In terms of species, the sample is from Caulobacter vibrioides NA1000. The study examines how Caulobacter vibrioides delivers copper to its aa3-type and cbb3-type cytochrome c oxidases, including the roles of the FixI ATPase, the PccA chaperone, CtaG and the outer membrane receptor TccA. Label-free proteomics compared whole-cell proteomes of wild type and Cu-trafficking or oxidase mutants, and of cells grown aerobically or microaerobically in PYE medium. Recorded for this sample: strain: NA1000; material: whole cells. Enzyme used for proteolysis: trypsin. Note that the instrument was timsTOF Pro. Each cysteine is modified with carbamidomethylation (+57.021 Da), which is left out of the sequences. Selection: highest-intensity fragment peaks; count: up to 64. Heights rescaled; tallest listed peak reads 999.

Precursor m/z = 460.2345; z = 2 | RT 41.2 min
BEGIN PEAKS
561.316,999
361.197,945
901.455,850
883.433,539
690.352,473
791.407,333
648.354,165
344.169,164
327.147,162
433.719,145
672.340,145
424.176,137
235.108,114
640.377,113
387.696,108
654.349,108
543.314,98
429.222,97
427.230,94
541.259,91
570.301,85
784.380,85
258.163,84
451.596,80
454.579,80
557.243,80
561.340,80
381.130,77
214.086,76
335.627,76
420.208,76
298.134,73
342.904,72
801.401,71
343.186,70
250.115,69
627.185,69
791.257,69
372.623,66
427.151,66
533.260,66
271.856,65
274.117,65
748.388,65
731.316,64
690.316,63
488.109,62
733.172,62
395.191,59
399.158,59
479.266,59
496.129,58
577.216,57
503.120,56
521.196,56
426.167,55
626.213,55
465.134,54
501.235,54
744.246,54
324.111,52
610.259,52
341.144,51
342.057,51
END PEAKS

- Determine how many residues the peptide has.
  The peptide is 7 residues long.

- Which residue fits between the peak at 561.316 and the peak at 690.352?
  A residue mass of 129.043, that of glutamate (E), matches the observed gap of 129.036.

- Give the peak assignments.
  y2 361.20, y4 561.32, y5 690.35, y6 791.41, y2-H2O 343.19, y2-NH3 344.17, y4-H2O 543.31, y5-H2O 672.34, y6-NH3(2+) 387.70, b3-H2O 341.14, b5-H2O 541.26

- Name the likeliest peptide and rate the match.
  1) QTETVWR - 0.95

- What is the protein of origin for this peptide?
  Elongation factor G (fusA, B8H414), residues 115 to 121.

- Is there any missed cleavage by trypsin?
  Missed sites: 0.

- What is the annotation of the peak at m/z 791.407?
  Peak m/z 791.407 -> y6: the last 6 residues (TETVWR), charge 1+.